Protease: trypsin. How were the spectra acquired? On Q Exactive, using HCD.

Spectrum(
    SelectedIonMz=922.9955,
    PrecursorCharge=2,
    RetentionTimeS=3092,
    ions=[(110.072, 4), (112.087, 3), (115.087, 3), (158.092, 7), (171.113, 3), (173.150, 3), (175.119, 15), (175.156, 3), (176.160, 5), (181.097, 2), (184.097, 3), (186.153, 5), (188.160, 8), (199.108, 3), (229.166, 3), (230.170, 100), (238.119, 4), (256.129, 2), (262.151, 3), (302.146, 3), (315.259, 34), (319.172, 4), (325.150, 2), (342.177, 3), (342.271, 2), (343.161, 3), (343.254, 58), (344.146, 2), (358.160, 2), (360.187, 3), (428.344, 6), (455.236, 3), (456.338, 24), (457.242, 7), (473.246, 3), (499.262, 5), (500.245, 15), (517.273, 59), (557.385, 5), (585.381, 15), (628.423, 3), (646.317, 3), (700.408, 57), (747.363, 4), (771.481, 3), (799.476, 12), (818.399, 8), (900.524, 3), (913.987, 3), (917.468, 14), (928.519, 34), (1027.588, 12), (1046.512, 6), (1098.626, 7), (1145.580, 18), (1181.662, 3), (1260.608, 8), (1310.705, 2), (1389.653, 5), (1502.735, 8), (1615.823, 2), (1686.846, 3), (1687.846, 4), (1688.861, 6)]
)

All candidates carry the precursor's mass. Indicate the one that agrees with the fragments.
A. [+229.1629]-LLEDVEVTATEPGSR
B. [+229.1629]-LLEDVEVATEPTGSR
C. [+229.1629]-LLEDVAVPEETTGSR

B: [+229.1629]-LLEDVEVATEPTGSR.

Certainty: near certain
Ion assignments: 230.170 (whole tag), 517.273 (y_5), 343.254 (b_1), 700.408 (b_4), 315.259 (a_1), 928.519 (b_6), 456.338 (b_2), 1145.580 (y_11), 585.381 (b_3), 500.245 (y_5-NH3), 175.119 (y_1), 917.468 (y_9), 799.476 (b_5), 1027.588 (b_7), 1502.735 (y_14), 818.399 (y_8), 1260.608 (y_12), 1098.626 (b_8), 158.092 (y_1-NH3), 1046.512 (y_10), 428.344 (a_2), 499.262 (y_5-H2O), 557.385 (a_3), 1389.653 (y_13), 319.172 (y_3), 747.363 (y_7), 238.119 (internal PTG-H2O), 171.113 (internal VA), 913.987 (p-H2O++), 302.146 (y_3-NH3), 343.161 (internal PTGS), 199.108 (internal PT), 646.317 (y_6), 112.087 (imm. R-NH3), 900.524 (a_6), 1181.662 (b_9-H2O), 262.151 (y_2), 771.481 (a_5), 1310.705 (b_10-H2O), 358.160 (internal LED), 256.129 (internal PTG), 344.146 (internal EDV), 181.097 (internal PT-H2O)